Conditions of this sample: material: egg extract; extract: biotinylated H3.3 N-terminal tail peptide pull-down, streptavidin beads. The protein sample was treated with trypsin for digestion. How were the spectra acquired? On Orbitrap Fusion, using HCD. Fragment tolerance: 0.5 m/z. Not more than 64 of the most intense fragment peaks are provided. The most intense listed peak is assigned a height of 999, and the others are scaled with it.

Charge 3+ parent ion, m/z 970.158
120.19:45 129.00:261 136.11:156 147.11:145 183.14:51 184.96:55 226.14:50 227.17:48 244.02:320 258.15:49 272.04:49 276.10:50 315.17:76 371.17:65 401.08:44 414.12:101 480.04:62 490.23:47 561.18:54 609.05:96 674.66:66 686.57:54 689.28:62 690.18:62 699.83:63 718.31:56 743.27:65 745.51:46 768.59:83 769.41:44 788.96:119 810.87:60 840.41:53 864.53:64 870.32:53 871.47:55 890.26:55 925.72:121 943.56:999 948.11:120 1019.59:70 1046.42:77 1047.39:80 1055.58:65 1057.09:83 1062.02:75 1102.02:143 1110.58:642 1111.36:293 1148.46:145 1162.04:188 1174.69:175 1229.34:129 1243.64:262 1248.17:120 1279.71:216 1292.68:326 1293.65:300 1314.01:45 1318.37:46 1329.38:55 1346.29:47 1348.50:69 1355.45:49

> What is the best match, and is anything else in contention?
AKDVFKPSTNEDLDELLRVEEGFEK
Confidence: almost certain

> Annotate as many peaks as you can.
y1 (147.11) | y2 (276.10) | y4 (480.04) | y5 (609.05) | y11 (1348.50) | y13++ (788.96) | y18++ (1062.02) | y19++ (1110.58) | y20++ (1174.69) | y21++ (1248.17) | b3 (315.17) | b4 (414.12) | b5 (561.18) | b6 (689.28) | b22++ (1243.64) | y1-H2O (129.00) | y2-H2O (258.15) | y19-NH3++ or y19-H2O++ (1102.02)

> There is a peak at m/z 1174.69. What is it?
The identity of the m/z 1174.69 peak is y20++: the last 20 residues (KPSTNEDLDELLRVEEGFEK), charge 2+.

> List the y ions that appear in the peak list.
y1, y2, y4, y5, y11, y13, y18, y19, y20 and y21.

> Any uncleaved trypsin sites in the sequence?
2 altogether: after K2 and R18.

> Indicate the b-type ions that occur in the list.
b3, b4, b5, b6 and b22.